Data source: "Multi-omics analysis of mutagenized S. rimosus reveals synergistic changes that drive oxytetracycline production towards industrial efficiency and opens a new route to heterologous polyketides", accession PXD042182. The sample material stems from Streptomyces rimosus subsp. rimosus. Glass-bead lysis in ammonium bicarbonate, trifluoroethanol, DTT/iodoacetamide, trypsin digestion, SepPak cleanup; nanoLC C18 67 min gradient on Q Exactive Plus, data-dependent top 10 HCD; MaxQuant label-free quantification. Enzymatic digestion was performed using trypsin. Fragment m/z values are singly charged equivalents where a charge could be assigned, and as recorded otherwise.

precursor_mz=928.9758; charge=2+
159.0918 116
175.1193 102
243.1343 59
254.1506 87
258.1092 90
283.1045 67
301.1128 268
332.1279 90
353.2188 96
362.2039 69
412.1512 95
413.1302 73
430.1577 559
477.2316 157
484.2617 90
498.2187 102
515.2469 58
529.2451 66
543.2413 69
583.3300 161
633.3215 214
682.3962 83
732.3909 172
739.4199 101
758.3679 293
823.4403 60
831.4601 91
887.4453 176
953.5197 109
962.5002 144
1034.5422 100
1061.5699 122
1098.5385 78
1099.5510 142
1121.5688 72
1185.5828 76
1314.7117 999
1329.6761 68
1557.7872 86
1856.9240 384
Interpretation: DGQEIPGVVMVVGVN(+0.98)GTGK
P(correct): 99%
Modified residues: deamidation on N15 | Chemical formula: C79H133N21O28S | Calculated mass: 1855.9350 Da | Mass error: +1.1 ppm | Cleavages seen: 10 of 18 | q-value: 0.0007 | Protein match: Signal recognition particle receptor FtsY (ftsY, A0ABY3YXN3) | Position in protein: 204-222 | Taxon: Streptomyces rimosus | Precursor neutral mass: 1855.937 Da | Stretches of unproven order: D1-Q3, P6-V8, G13-V14, G16-K19
Ion assignments:
362.2039: y4
477.2316: y5
633.3215: y7
732.3909: y8
831.4601: y9
962.5002: y10
1061.5699: y11
1314.7117: y14
301.1128: b3
430.1577: b4
543.2413: b5
283.1045: b3-H2O
412.1512: b4-H2O
413.1302: b4-NH3
515.2469: a5
243.1343: int. EI
254.1506: int. PGV
258.1092: int. QE
353.2188: int. PGVV
484.2617: int. PGVVM
583.3300: int. PGVVMV